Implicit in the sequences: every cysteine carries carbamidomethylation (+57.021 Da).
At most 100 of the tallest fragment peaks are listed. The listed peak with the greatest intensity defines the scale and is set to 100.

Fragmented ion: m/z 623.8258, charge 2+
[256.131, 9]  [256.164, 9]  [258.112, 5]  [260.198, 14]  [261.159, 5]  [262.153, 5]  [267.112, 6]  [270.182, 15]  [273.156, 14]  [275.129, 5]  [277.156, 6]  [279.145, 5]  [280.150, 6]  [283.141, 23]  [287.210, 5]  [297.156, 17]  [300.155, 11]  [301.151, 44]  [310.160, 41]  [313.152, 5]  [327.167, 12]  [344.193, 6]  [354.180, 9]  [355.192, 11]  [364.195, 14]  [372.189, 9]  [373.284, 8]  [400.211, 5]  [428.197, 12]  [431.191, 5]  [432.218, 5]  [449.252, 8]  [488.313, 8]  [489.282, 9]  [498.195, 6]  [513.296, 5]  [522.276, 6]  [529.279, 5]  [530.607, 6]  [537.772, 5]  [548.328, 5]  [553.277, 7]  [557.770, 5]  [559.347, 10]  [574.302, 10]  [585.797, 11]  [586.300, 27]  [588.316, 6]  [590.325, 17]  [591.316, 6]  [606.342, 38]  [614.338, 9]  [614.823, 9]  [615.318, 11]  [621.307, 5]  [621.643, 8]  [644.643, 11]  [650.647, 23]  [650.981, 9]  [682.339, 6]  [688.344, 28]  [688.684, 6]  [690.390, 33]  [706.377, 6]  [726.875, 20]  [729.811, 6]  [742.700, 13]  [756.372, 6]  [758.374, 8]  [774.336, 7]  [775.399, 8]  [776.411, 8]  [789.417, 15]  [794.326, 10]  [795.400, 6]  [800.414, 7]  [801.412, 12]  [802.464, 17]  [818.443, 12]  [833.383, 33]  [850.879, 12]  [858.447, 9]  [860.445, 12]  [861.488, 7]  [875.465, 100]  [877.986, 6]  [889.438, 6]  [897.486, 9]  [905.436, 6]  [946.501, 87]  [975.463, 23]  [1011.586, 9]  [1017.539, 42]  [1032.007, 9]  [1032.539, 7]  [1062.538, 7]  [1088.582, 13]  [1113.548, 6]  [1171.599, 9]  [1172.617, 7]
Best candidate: ASAAAGQMADLLK
How sure: 99%
PTMs: none; Formula: C52H91N15O18S; Precursor mass error: -1.3 ppm; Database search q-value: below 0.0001; From protein: UDP-3-O-acylglucosamine N-acyltransferase (lpxD, Q1D385); Species: Myxococcus xanthus; Observed mass: 1245.637 Da
Peak labels: 260.198 = y2; 273.156 = a4; 283.141 = b4-18; 300.155 = internal ADL; 301.151 = b4; 344.193 = a5; 354.180 = b5-18; 372.189 = b5; 373.284 = y3; 488.313 = y4; 559.347 = y5; 588.316 = y12(2+); 614.823 = prec-18(2+); 615.318 = prec-17(2+); 690.390 = y6; 801.412 = y7-17; 818.443 = y7; 858.447 = y8-17; 875.465 = y8; 946.501 = y9; 1017.539 = y10; 1088.582 = y11

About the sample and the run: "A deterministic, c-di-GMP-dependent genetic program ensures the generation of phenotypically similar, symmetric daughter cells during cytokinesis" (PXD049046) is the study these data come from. Sample organism: Myxococcus xanthus. Digestion: trypsin. Acquired on Orbitrap Exploris 480 with HCD.